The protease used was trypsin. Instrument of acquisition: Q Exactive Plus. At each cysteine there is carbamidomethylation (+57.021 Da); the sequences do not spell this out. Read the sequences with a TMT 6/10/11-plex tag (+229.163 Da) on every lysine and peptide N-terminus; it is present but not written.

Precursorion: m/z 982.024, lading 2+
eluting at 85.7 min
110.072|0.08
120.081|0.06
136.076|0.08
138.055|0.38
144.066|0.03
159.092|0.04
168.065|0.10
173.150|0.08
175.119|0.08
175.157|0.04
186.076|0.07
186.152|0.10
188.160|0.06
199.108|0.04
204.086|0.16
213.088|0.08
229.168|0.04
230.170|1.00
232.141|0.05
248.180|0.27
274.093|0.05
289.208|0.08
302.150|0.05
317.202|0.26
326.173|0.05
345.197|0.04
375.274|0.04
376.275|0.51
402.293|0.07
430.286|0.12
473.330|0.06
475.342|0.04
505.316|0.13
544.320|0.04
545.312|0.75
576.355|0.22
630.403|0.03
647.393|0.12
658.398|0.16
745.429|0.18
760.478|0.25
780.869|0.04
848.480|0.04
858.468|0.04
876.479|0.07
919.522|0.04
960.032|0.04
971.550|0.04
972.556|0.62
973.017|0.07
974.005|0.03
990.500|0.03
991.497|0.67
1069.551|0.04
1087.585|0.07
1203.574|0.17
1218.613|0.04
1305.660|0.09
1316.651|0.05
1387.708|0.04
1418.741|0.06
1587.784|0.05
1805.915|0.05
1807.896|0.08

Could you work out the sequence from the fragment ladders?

The neutral mass is 1962.033 Da for the 2+ precursor at m/z 982.024.

y-ion ladder, read starting at the C-terminus, from H2O plus a proton (19.018):
y1 376.275: +357.257 = K(+229.16)
y2 505.316: +129.041 = E
y3 576.355: +71.039 = A
y4 647.393: +71.038 = A
y5 760.478: +113.085 = L/I
y7 972.556: +212.078 = a gap consistent with D + P
y8 1087.585: +115.029 = D
y9 1218.613: +131.028 = M
y10 1305.660: +87.047 = S
y11 1418.741: +113.081 = L/I
Remaining mass between the last y ion and MH+: 544.30 = a gap consistent with E + W, after taking off the terminal +229.16

b fragments, read from the N-terminus, starting with one proton (1.007):
b1 317.202: +316.195 = S with the terminal +229.16
b2 430.286: +113.084 = L/I
b3 545.312: +115.026 = D
b4 658.398: +113.086 = L/I
b5 745.429: +87.031 = S
b6 876.479: +131.050 = M
b7 991.497: +115.018 = D
b9 1203.574: +212.077 = a gap consistent with D + P
b10 1316.651: +113.077 = L/I
b11 1387.708: +71.057 = A
b13 1587.784: +200.076 = a gap consistent with A + E
The gap from the last b ion to the whole peptide (MH+, less water) is 357.25, which corresponds to K(+229.16)

That gives SLDLSMD[212.077 Da]LAAEK; these steps do not settle the rest. Each L may be isoleucine.

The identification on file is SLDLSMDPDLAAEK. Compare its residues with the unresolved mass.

Gap 212.077 -> PD (212.080)
The peptide's calculated mass is 1962.039 Da.

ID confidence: near certain
Matched peaks:
DP internal: 213.088
cleaved tag: 230.170
a1+: 289.208
b1+: 317.202
PDL internal: 326.173
y1+: 376.275
a2+: 402.293
b2+: 430.286
y2+: 505.316
b3+: 545.312
y3+: 576.355
a4+: 630.403
y4+: 647.393
b4+: 658.398
b5+: 745.429
y5+: 760.478
a6+: 848.480
b6-H2O+: 858.468
b6+: 876.479
y7+: 972.556
p-H2O++: 973.017
b7+: 991.497
y8+: 1087.585
b9+: 1203.574
y9+: 1218.613
y10+: 1305.660
b10+: 1316.651
b11+: 1387.708
y11+: 1418.741
b13+: 1587.784